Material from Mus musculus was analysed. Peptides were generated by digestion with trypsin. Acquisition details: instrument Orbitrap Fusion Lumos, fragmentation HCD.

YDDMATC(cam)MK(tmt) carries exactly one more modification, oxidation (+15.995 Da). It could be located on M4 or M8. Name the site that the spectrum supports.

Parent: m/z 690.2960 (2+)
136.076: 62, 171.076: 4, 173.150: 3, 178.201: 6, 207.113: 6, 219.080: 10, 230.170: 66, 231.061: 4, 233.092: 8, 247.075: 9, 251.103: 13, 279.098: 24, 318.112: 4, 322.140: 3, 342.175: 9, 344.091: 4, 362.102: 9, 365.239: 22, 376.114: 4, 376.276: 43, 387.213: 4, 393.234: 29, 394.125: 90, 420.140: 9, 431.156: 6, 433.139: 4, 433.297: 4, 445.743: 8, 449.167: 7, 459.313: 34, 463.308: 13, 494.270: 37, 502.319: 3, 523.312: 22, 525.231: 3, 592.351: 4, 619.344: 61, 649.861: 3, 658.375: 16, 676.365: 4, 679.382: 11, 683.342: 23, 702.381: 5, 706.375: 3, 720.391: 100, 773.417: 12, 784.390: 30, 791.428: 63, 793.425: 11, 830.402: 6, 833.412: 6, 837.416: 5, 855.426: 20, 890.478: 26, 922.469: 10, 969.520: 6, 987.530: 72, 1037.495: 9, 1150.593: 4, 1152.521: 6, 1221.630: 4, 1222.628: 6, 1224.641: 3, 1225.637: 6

When tested against y2+ at 523.312, y3+ at 683.342 and y4+ at 784.390, the placement at M8 holds and the placement at M4 does not. M8 carries the modification: YDDMATC(cam)M(ox)K(tmt).

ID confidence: almost certain
Peaks accounted for:
136.076 Y immonium
230.170 cleaved tag
251.103 a2+
279.098 b2+
318.112 internal DMA
362.102 internal DDM
376.114 b3-H2O+
376.276 y1+
394.125 b3+
433.139 internal DDMA
459.313 y2-CH4SO+
523.312 y2+
619.344 y3-CH4SO+
683.342 y3+
720.391 y4-CH4SO+
784.390 y4+
791.428 y5-CH4SO+
837.416 y5-H2O+
855.426 y5+
922.469 y6-CH4SO+
1037.495 y7-CH4SO+
1152.521 y8-CH4SO+